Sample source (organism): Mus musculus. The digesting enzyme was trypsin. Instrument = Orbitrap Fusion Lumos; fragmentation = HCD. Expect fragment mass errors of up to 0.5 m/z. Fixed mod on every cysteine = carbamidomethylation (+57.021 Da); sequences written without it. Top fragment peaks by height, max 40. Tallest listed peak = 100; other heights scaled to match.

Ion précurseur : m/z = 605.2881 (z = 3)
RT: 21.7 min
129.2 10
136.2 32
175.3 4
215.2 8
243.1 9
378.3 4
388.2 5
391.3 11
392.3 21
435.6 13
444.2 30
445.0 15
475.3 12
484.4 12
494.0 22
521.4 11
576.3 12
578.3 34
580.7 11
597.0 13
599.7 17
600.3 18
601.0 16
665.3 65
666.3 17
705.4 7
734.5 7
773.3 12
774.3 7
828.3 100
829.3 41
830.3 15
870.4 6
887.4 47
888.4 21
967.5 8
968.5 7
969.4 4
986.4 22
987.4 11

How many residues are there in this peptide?
Number of residues: 18.

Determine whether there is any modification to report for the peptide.
No, there is none to report.

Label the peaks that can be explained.
- y(1), 175.3
- y(7), 665.3
- y(8), 828.3
- b(4), 388.2
- b(5), 475.3
- b(8), 773.3
- b(9), 887.4
- b(9)++, 444.2
- b(10), 986.4
- b(10)++, 494.0
- b(9)-NH3, 870.4
- y(5) or y(10)++, 521.4
- y(6) or y(11)++, 578.3
- prec-H2O+++, 599.7
- imm(Y), 136.2
- y(7) M+1, 666.3
- b(8) M+1, 774.3
- y(8) M+1, 829.3
- b(9) M+1, 888.4
- b(10) M+1, 987.4

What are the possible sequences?
- KSTASPSNNVYSGGSMAR [very high]